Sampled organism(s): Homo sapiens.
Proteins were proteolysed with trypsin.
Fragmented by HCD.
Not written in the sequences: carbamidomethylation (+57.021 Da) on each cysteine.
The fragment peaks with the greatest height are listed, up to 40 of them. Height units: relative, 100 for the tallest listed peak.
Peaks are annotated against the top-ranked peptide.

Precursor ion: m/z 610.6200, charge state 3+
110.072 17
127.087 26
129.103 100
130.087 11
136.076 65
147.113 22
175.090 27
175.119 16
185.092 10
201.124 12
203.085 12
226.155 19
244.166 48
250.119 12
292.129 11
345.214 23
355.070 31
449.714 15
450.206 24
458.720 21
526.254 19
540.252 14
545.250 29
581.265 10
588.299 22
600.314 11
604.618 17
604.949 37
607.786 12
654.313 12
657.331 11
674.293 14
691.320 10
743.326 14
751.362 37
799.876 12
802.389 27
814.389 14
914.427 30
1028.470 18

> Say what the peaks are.
147.113 y1, 244.166 y2, 345.214 y3, 588.299 y5, 751.362 y6, 914.427 y7, 1028.470 y8, 814.389 y13^2, 203.085 b2, 545.250 b5, 674.293 b6, 802.389 b7, 458.720 b8^2, 540.252 b9^2, 743.326 b12^2, 129.103 y1-H2O, 130.087 y1-NH3, 226.155 y2-H2O, 449.714 b8-H2O^2, 450.206 b8-NH3^2, 175.090 a2, 604.618 p-H2O^3, 604.949 p-NH3^3, 292.129 internal-YQ, 136.076 immonium Y

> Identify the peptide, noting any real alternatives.
AMARDEKNYYQDTPK
Est. probability: 0.99
Close rivals: none

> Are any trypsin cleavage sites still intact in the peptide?
2, on the C-terminal side of R4 and K7.

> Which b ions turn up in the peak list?
b2, b5, b6, b7, b8, b9 and b12.

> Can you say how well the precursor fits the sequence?
The calculated value is m/z 610.6211, and the resulting error is -1.8 ppm.

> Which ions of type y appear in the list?
y1, y2, y3, y5, y6, y7, y8 and y13.